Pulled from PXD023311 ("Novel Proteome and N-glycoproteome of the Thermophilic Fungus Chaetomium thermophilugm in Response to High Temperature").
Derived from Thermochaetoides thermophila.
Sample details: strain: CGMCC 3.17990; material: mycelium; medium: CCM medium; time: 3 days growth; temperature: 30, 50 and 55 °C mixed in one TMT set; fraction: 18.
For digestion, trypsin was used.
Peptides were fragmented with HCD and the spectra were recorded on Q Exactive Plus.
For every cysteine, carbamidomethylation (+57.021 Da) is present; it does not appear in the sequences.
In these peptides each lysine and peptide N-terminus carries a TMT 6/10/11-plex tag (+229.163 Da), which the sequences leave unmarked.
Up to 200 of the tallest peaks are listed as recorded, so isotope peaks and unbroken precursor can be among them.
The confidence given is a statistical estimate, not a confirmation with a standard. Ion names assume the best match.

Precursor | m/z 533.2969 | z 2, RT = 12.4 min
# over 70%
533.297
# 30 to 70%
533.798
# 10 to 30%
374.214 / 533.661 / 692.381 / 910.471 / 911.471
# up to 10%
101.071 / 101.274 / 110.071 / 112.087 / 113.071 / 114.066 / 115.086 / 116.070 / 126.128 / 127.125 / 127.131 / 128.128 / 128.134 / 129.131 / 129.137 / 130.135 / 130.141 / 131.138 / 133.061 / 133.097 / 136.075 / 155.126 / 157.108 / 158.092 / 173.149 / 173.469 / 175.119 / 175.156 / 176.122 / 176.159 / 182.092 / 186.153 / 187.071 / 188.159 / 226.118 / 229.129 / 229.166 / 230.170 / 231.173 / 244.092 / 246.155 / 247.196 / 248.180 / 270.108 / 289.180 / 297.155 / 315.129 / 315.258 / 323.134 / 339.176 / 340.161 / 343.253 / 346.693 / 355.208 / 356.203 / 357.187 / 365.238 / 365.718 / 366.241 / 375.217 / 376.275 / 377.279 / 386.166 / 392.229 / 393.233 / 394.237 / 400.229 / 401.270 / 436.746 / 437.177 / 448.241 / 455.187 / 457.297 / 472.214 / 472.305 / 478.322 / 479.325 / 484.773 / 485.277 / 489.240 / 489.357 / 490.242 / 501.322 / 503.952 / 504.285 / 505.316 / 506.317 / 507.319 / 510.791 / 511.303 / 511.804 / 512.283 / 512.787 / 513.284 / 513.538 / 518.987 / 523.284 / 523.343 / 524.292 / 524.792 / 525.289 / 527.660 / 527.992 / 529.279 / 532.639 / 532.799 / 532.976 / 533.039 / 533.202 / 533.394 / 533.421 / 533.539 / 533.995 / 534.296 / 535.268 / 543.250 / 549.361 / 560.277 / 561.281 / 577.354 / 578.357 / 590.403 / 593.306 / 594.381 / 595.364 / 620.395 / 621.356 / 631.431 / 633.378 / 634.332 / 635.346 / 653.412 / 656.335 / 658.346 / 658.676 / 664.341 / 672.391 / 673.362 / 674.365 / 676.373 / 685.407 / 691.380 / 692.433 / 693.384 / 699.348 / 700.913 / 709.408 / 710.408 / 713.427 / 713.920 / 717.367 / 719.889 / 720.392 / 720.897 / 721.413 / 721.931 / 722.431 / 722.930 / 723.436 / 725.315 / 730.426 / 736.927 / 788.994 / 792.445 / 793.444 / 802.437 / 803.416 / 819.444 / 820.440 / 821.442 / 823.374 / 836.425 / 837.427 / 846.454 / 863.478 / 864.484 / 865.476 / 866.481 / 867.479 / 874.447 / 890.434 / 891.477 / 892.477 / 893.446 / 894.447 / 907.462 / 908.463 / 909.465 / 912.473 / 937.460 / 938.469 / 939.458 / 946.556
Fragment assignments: {"101.071": "Q immonium", "112.087": "R-NH3 immonium", "126.128": "reporter ion", "127.125": "reporter ion", "127.131": "reporter ion", "128.128": "reporter ion", "128.134": "reporter ion", "129.131": "reporter ion", "129.137": "reporter ion", "130.135": "reporter ion", "130.141": "reporter ion", "131.138": "reporter ion", "136.075": "Y immonium", "157.108": "y1-H2O", "158.092": "y1-NH3", "175.119": "y1", "176.122": "y1+i", "187.071": "int(AD)", "229.129": "y2-NH3", "230.170": "whole tag", "231.173": "whole tag+i", "244.092": "int(DQ)", "246.155": "y2", "315.129": "int(ADQ)", "356.203": "y3-H2O", "357.187": "y3-NH3", "365.238": "a1", "366.241": "a1+i", "374.214": "y3", "375.217": "y3+i", "386.166": "int(ADQA)", "393.233": "b1", "394.237": "b1+i", "472.214": "y4-NH3", "478.322": "a2", "479.325": "a2+i", "489.240": "y4", "490.242": "y4+i", "506.317": "b2", "507.319": "b2+i", "524.292": "precursor-H2O^2", "524.792": "precursor-H2O^2+i", "525.289": "precursor-H2O^2+2i", "533.297": "precursor^2", "543.250": "y5-NH3", "549.361": "a3", "560.277": "y5", "561.281": "y5+i", "577.354": "b3", "578.357": "b3+i", "656.335": "y6-NH3", "673.362": "y6", "674.365": "y6+i", "692.381": "b4", "693.384": "b4+i", "792.445": "a5", "793.444": "a5+i", "803.416": "b5-NH3", "820.440": "b5", "821.442": "b5+i", "863.478": "a6", "864.484": "a6+i", "874.447": "b6-NH3", "891.477": "b6", "892.477": "b6+i"}
Plausible peptides:
1. YLADQAR 99%
PTMs: only the fixed ones; Molecular formula: C44[13C]4H77N12[15N]O14; Monoisotopic mass: 1064.5817 Da; Precursor error: -2.3 ppm; Explained intensity: 60%; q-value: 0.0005; Protein match: NADH dehydrogenase [ubiquinone] 1 alpha subcomplex subunit 13 (CTHT_0049240, G0SB83); Residues: 83-89; Protein's organism: Chaetomium thermophilum; Measured neutral mass: 1064.579 Da; Order not shown by the fragments: none